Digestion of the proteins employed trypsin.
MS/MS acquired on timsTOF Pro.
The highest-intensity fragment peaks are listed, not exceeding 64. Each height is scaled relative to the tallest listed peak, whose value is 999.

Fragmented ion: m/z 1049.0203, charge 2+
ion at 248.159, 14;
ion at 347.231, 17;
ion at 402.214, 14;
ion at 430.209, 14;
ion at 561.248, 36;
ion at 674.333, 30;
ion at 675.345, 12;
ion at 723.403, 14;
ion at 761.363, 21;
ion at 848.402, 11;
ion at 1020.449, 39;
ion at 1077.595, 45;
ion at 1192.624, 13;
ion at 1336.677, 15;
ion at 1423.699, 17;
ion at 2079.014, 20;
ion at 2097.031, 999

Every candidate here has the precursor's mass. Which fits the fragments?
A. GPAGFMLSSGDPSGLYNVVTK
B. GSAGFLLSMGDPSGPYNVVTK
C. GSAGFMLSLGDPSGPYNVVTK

A, GPAGFMLSSGDPSGLYNVVTK.

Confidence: 0.99
Ion assignments:
248.159 y2 +TK
347.231 y3 +V
723.403 y6 +YNV
1077.595 y10
1192.624 y11 +D
1336.677 y13 +SG
1423.699 y14 +S
430.209 b5
561.248 b6 +M
674.333 b7 +L
761.363 b8 +S
848.402 b9 +S
1020.449 b11 +GD
402.214 a5
2097.031 precursor